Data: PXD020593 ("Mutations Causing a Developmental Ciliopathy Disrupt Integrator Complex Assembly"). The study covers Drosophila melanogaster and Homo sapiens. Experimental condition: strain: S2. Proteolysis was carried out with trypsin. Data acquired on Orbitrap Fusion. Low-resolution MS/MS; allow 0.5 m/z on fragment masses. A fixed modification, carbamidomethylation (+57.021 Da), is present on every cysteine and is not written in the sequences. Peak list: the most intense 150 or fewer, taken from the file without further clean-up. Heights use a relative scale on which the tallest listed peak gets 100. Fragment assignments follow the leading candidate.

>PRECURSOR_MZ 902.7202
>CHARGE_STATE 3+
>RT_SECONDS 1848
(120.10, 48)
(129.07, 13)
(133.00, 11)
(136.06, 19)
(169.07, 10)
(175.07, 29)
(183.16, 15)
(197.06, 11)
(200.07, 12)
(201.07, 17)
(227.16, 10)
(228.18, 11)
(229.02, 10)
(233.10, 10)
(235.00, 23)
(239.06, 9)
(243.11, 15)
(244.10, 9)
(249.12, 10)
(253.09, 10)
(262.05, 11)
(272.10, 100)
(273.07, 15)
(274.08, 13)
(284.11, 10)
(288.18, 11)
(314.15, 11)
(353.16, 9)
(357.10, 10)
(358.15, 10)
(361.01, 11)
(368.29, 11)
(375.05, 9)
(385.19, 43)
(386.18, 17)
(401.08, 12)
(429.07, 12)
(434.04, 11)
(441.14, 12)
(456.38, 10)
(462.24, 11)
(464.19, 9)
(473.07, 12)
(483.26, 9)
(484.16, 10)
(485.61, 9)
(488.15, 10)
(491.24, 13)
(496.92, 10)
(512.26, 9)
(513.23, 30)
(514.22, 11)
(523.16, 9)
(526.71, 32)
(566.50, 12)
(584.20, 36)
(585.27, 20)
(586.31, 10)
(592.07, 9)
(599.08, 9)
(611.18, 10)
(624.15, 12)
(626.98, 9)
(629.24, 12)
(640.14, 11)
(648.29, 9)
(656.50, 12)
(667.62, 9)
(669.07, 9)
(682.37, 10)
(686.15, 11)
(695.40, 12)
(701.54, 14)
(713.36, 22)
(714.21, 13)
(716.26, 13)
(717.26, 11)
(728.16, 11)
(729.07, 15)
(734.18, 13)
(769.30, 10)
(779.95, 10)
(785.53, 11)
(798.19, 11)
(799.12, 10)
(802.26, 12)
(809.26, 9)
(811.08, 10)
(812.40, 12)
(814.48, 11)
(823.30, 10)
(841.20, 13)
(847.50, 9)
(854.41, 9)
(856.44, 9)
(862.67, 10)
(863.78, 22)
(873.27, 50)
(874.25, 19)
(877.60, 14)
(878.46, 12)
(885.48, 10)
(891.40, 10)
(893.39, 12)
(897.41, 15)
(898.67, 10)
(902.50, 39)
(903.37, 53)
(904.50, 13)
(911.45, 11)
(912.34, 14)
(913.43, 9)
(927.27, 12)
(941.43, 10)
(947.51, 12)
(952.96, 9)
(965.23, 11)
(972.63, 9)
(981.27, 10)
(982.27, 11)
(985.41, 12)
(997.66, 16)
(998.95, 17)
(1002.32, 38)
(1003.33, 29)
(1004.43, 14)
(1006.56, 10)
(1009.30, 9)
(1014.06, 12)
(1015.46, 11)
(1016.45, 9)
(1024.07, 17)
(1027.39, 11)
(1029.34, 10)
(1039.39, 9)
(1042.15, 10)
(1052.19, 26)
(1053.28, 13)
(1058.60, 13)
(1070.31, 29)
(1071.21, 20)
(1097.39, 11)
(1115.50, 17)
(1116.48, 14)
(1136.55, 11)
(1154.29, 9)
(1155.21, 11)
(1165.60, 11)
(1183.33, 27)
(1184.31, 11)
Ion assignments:
175.07: y1
272.10: y2
385.19: y3
513.23: y4
584.20: y5
713.36: y6
873.27: y7
1002.32: y8
1115.50: y9
854.41: y14^2
253.09: b2
669.07: b6
798.19: b7
1070.31: b11
1183.33: b12
716.26: b14^2
985.41: y8-NH3
235.00: b2-H2O
981.27: b10-H2O
982.27: b10-NH3
120.10: F immonium
514.22: y4 isotope
714.21: y6 isotope
874.25: y7 isotope
1003.33: y8 isotope
1071.21: b11 isotope
1116.48: y9 isotope
1184.31: b12 isotope
Peptide: DHDN[Deamidated]GEEGGSAIFTCLECEAQLPR
Confidence: probable
PTMs: deamidation on N4; Chemical formula: C110H168N32O44S2; Calculated mass: 2705.1334 Da; Precursor mass error: +2.0 ppm; Matched intensity: 32%; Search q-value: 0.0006; Taxon: Drosophila melanogaster; Precursor neutral mass: 2705.139 Da